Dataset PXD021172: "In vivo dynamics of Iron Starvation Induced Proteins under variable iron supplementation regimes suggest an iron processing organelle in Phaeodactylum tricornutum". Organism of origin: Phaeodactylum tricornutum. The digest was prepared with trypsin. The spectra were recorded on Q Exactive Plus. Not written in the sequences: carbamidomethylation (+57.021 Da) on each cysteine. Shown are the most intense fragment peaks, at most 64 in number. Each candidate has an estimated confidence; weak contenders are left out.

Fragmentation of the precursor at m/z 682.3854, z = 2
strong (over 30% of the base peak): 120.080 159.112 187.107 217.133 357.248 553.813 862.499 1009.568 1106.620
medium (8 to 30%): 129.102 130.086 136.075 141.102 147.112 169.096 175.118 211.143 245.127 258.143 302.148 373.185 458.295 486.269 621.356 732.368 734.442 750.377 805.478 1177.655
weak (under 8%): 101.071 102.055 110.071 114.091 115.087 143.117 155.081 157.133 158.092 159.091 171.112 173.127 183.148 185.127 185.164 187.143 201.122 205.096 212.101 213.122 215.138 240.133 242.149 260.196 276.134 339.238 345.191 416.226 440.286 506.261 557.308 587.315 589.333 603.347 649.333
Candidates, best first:
  SVAPFGALYTPLK, firm
Formula: C66H102N14O17 | Calculated mass: 1362.7547 Da | Precursor error: +1.1 ppm | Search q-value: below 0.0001 | Taxon: Phaeodactylum tricornutum | Stretches of unproven order: S1-V2
Matched peaks:
y1	147.112
y2	260.196
y3	357.248
y4	458.295
y5	621.356
y6	734.442
y7	805.478
y8	862.499
y9	1009.568
y10	1106.620
y10(2+)	553.813
y11	1177.655
y11(2+)	589.333
b2	187.107
b3	258.143
y1-H2O	129.102
y1-NH3	130.086
y3-H2O	339.238
y4-H2O	440.286
y5-H2O	603.347
b2-H2O	169.096
b3-H2O	240.133
a2	159.112
int(VA-CO)	143.117
int(AL-CO)	157.133
int(VA)	171.112
int(PL-CO)	183.148
int(AL)	185.127
int(FG)	205.096
int(PL)	211.143
int(PF-CO)	217.133
int(GAL)	242.149
int(PF)	245.127
int(FGA)	276.134
int(PFG)	302.148
int(APFG)	373.185
int(PFGAL)	486.269
int(PFGALY)	649.333
immonium F	120.080
immonium Y	136.075